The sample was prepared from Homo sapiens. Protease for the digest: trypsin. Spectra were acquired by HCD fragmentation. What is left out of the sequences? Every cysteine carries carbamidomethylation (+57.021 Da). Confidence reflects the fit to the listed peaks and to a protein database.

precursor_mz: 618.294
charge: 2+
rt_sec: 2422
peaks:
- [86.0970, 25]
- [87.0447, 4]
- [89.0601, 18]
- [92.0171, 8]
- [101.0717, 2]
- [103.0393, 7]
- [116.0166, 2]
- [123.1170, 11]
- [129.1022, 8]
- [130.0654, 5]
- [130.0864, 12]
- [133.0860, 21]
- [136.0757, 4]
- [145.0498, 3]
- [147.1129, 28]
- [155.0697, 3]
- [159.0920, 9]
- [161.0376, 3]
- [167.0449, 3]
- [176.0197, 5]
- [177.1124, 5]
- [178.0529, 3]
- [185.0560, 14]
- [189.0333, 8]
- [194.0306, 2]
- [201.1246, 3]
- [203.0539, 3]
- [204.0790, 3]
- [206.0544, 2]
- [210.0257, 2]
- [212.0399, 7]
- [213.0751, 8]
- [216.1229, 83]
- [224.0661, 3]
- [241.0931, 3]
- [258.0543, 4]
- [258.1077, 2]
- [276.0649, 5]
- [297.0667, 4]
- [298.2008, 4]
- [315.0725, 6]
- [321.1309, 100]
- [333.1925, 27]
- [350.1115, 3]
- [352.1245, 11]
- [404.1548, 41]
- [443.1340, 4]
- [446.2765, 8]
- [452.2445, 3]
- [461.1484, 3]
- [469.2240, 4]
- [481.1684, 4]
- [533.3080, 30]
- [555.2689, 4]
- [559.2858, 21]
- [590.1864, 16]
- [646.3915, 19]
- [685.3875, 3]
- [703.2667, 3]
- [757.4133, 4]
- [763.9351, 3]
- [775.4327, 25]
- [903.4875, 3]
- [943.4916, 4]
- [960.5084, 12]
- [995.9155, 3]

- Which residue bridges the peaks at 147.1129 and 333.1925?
  They sit 186.0796 apart, and that matches tryptophan (W) (residue mass 186.0793).

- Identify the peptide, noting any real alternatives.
  1. [Formyl]-CSGQELSLWK, probability 90%

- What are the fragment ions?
  y4 533.3080
y1 147.1129
y2 333.1925
y6 775.4327
immonium L/I 86.0970
y5 646.3915
b5 590.1864
y1-17 130.0864
y8 960.5084
immonium W 159.0920
b1 189.0333
y3 446.2765
y1-18 129.1022
b3-18 315.0725
b2 276.0649
b4-18 443.1340
y8-17 943.4916
b2-18 258.0543
y6-18 757.4133
y7 903.4875
b4 461.1484
b6 703.2667
y7^2 452.2445
a1 161.0376
immonium Q 101.0717